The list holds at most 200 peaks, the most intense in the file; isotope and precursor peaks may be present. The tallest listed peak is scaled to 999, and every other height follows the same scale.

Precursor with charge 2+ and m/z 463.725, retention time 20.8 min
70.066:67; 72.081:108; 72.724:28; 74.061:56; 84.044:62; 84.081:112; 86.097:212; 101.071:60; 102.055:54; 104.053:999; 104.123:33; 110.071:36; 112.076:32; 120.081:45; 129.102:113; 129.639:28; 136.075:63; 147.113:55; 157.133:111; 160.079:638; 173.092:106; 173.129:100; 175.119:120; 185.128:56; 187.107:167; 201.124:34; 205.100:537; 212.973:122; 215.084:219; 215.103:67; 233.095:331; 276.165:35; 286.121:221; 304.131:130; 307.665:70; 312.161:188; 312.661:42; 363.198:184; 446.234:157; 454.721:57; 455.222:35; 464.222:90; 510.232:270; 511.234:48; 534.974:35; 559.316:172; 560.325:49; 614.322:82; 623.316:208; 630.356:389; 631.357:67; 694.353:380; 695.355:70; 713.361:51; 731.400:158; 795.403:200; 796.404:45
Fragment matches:
175.119  y1
276.165  y2
363.198  y3
510.232  y4
623.316  y5
312.161  y5++
694.353  y6
795.403  y7
233.095  b2
304.131  b3
446.234  y4-CH4SO
559.316  y5-CH4SO
630.356  y6-CH4SO
731.400  y7-CH4SO
215.084  b2-H2O
286.121  b3-H2O
205.100  a2
454.721  precursor-H2O++
157.133  int(AL-CO)
173.092  int(TA)
185.128  int(AL)
74.061  imm T
86.097  imm L/I
104.053  imm M
312.661  y5++ isotope
455.222  precursor-H2O++ isotope
511.234  y4 isotope
631.357  y6-CH4SO isotope
695.355  y6 isotope
796.404  y7 isotope
Proposed peptide: MTALM[Oxidation]STR - 0.99
Monoisotopic mass: 925.4361 Da | Explained intensity: 71% | Backbone bonds with an ion: 7 of 7 | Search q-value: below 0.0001 | Species: Bos taurus

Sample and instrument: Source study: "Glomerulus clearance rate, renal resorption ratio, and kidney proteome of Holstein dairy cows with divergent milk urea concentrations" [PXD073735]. The sample originates from Bos taurus. Experimental condition: strain: German Holstein; material: kidney cortex and medulla; medium: total mixed ration, 15% crude protein. Digestion protease: trypsin. The instrument in this experiment was Q Exactive HF.